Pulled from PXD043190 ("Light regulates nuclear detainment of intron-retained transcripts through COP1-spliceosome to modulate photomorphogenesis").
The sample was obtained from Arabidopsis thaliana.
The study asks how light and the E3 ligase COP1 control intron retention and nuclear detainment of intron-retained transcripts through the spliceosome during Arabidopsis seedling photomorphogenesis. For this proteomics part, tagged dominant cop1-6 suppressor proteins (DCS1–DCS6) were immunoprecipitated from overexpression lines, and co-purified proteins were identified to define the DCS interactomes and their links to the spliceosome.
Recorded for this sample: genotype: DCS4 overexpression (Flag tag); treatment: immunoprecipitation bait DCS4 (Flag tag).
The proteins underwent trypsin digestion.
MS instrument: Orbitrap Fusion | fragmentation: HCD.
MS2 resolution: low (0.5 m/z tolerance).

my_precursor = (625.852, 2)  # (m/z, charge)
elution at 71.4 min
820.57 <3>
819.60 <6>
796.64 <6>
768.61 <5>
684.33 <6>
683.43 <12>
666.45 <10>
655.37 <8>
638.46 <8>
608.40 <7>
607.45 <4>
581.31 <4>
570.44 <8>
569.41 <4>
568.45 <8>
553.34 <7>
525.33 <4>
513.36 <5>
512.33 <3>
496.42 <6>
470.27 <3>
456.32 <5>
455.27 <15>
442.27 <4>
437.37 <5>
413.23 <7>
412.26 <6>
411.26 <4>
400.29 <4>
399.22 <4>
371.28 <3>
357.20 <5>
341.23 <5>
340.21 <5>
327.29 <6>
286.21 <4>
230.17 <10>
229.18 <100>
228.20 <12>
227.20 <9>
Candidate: LNVADGIIPEPL
Est. probability: 99%
Alternatives: none found
Modifications: none | Elemental formula: C57H95N13O18 | Calculated mass: 1249.6918 Da | Cleavages seen: 7 of 11 | Precursor neutral mass: 1249.689 Da | Order not fixed by the main ion series: L1-N2, A4-D5, P9-E10, P11-L12
Fragment matches: 229.18 is y2, 455.27 is y4, 568.45 is y5, 228.20 is b2, 327.29 is b3, 513.36 is b5, 570.44 is b6, 683.43 is b7, 796.64 is b8, 340.21 is y3-H2O, 437.37 is y4-H2O, 496.42 is b5-NH3, 553.34 is b6-NH3, 666.45 is b7-NH3, 456.32 is y4 iso1, 569.41 is y5 iso1, 684.33 is b7 iso1